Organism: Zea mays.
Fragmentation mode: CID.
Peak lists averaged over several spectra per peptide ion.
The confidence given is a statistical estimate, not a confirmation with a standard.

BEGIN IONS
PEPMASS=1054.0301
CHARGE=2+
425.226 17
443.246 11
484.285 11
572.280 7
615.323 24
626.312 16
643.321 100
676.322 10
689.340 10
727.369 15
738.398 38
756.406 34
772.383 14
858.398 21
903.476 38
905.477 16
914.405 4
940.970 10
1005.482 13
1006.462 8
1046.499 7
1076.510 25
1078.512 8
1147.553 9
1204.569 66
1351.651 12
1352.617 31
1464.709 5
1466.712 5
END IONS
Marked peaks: 643.321 (b6) | 1204.569 (y11) | 738.398 (b7-18) | 903.476 (b8) | 756.406 (b7) | 1076.510 (y9) | 615.323 (a6) | 858.398 (y7) | 727.369 (y6) | 1005.482 (y8) | 1351.651 (y12) | 484.285 (y4) | 443.246 (b4) | 676.322 (y12^2) | 1147.553 (y10) | 572.280 (b5) | 1464.709 (y13)
Proposed peptide: DLTLEALFGAAFMNELHSK
Certainty: 99%
Competing matches: none
Modified residues: none
Theoretical neutral mass: 2106.0456 Da
Share of listed intensity explained: 75%
Bond coverage: 11 of 18